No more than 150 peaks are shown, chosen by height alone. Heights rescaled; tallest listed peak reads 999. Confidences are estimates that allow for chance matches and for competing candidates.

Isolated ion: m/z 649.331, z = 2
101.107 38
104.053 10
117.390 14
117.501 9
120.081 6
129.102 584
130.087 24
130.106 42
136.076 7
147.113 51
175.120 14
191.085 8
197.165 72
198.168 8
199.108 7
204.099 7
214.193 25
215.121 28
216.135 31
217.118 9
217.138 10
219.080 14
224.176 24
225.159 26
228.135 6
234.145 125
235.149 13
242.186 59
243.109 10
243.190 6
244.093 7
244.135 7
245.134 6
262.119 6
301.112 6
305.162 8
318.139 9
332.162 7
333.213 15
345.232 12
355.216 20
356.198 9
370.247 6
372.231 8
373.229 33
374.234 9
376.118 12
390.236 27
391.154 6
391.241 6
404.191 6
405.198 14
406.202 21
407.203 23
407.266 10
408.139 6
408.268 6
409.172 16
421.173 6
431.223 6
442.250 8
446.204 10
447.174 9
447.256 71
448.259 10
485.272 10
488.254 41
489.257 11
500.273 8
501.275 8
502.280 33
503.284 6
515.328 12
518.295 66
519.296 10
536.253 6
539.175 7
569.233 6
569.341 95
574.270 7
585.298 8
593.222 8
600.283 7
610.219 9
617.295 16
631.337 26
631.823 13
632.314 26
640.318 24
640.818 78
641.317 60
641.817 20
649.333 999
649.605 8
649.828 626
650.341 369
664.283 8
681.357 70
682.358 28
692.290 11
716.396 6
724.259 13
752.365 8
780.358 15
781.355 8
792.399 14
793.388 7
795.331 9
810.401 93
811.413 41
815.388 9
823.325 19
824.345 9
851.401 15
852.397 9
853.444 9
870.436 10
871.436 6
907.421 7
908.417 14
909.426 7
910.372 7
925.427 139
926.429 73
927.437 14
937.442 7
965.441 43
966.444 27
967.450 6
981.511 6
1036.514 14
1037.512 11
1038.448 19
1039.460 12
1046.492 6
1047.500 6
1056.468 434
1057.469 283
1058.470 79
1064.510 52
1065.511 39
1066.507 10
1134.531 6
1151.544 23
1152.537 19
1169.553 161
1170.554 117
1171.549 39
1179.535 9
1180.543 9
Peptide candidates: {"KIMDEYAGGVSK": "99%"}
Elemental formula: C56H92N14O19S; Theoretical neutral mass: 1296.6384 Da; Intensity explained: 55%; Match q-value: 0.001; Neutral mass: 1296.647 Da; Termini: one end was not made by the enzyme
Peaks accounted for:
- 129.10: y1-H2O
- 1056.47: y10
- 1057.47: y10 isotope
- 1169.55: y11
- 925.43: y9
- 234.15: y2
- 1170.55: y11 isotope
- 810.40: y8
- 1058.47: y10 2nd isotope
- 640.82: precursor-NH3++
- 926.43: y9 isotope
- 447.26: y5
- 681.36: y7
- 518.30: y6
- 641.32: precursor-NH3++ isotope
- 242.19: b2
- 1064.51: b10
- 147.11: y1
- 965.44: b9
- 130.11: y1-H2O isotope
- 488.25: b4
- 1065.51: b10 isotope
- 1171.55: y11 2nd isotope
- 101.11: a1
- 373.23: b3
- 216.14: y2-H2O
- 682.36: y7 isotope
- 390.24: y4
- 966.44: b9 isotope
- 225.16: b2-NH3
- 214.19: a2
- 224.18: b2-H2O
- 640.32: precursor-H2O++
- 130.09: y1-NH3
- 1151.54: b11
- 641.82: precursor-NH3++ 2nd isotope
- 355.22: b3-H2O
- 1038.45: y10-H2O
- 1152.54: b11 isotope
- 617.30: b5
- 333.21: y3
- 851.40: b7
- 780.36: b6
- 1036.51: a10
- 927.44: y9 2nd isotope
- 908.42: b8
- 235.15: y2 isotope
- 345.23: a3
- 376.12: MDE internal
- 1039.46: y10-H2O isotope
- 1037.51: a10 isotope
- 489.26: b4 isotope
- 104.05: imm. M
- 519.30: y6 isotope
- 448.26: y5 isotope
- 1066.51: b10 2nd isotope
- 446.20: b8-NH3++
- 217.14: IM-CO internal
- 852.40: b7 isotope
- 217.12: y2-NH3
- 356.20: b3-NH3
- 374.23: b3 isotope
- 781.36: b6 isotope
- 752.37: a6
- 907.42: y9-H2O
- 937.44: a9
- 136.08: imm. Y
- 909.43: b8 isotope
- 1046.49: b10-H2O
- 1047.50: b10-H2O isotope
- 243.19: b2 isotope
- 245.13: IM internal
- 391.24: y4 isotope
- 967.45: b9 2nd isotope
- 408.14: DEY internal
- 421.17: EYAG internal

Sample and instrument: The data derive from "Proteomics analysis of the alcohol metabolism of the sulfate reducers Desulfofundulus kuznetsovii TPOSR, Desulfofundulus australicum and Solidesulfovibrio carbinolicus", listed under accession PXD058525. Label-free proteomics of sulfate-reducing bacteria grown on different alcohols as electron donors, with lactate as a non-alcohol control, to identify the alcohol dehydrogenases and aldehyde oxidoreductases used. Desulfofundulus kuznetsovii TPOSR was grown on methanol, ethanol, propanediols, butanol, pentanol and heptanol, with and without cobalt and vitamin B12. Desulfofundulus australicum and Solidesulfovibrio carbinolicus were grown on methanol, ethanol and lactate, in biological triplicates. The sample: organism: Desulfofundulus kuznetsovii; strain: TPOSR; material: cells; genotype: wild type; treatment: electron donor: lactate (control); dose: 20 mM; time: mid-exponential phase; setting: 55 °C. Proteolytic enzyme: trypsin. How were the spectra acquired? On Orbitrap Exploris 480, using HCD.